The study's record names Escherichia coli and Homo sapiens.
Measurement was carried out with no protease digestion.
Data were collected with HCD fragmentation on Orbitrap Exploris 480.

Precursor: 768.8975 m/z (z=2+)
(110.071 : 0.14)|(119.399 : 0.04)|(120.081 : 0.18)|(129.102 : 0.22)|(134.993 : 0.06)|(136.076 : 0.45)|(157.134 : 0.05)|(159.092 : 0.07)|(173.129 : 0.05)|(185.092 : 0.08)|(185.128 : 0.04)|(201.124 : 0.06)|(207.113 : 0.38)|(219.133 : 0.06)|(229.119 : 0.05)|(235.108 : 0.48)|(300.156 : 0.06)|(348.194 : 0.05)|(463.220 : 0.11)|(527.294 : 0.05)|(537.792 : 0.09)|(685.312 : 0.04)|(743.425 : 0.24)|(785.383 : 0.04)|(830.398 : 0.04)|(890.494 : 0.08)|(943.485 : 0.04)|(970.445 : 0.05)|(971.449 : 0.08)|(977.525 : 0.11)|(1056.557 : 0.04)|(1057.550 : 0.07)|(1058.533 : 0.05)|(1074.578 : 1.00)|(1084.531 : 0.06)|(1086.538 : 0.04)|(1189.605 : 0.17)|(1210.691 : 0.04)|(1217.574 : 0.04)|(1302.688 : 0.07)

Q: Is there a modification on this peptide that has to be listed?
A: No, nothing to report.

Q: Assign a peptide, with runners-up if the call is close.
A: YALDPSFPRMNLL
Confidence in the match: very strong
Lower-ranked matches: none found

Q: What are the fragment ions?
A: F immonium at 120.081; Y immonium at 136.076; int(AL-CO) at 157.134; int(PS) at 185.092; int(AL) at 185.128; int(LD-CO) at 201.124; a2 at 207.113; int(LD) at 229.119; b2 at 235.108; int(ALD) at 300.156; b3 at 348.194; b4 at 463.220; y9 2+ at 537.792; y6 at 743.425; y7 at 890.494; y8 at 977.525; y9-NH3 at 1057.550; y9 at 1074.578; y10 at 1189.605; y11 at 1302.688

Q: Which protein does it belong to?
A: RNA cytosine C(5)-methyltransferase NSUN2 (NSUN2, Q08J23, Homo sapiens), residues 537 to 549.

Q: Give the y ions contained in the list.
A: y6, y7, y8, y9, y10 and y11.

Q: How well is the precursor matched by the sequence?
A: m/z (calc) = 768.8976; error = -0.1 ppm.